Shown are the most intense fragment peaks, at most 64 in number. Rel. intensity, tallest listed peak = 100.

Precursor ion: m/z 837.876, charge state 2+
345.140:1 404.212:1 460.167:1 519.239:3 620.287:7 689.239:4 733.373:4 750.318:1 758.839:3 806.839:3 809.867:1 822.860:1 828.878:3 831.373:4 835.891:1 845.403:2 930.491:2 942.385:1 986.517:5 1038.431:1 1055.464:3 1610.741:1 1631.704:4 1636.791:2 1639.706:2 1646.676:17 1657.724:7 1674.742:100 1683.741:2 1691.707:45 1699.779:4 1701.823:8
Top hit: SAGEDNDGPVLTDEQK
Reliability: almost certain
Could also be: none close
Calculated mass: 1673.7380 Da
Backbone bonds with an ion: 8 of 15
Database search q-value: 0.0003
Protein match: ADP-ribosylation factor-like protein 6-interacting protein 4 (Arl6ip4, Q9JM93)
Residues: 140-155
Measured neutral mass: 1673.737 Da
Residues the ladder does not order: S1-A2, G3-E4, N6-D7, G8-V10, E14-K16
Ion assignments:
345.140 → b4
404.212 → y3
460.167 → b5
519.239 → y4
620.287 → y5
689.239 → b7
733.373 → y6
750.318 → y14-NH3^2
758.839 → y14^2
828.878 → precursor-H2O^2
942.385 → b10
986.517 → y9
1038.431 → b11-NH3
1055.464 → b11
1674.742 → precursor

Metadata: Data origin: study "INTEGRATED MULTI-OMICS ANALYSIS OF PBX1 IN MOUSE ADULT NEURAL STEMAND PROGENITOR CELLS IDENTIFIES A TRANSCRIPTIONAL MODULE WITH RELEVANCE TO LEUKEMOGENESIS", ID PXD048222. Sample source (organism): Mus musculus. Proteolytic enzyme: trypsin. Instrument used: timsTOF Pro 2. Where isotope peaks gave a fragment's charge, it was converted to its singly charged m/z.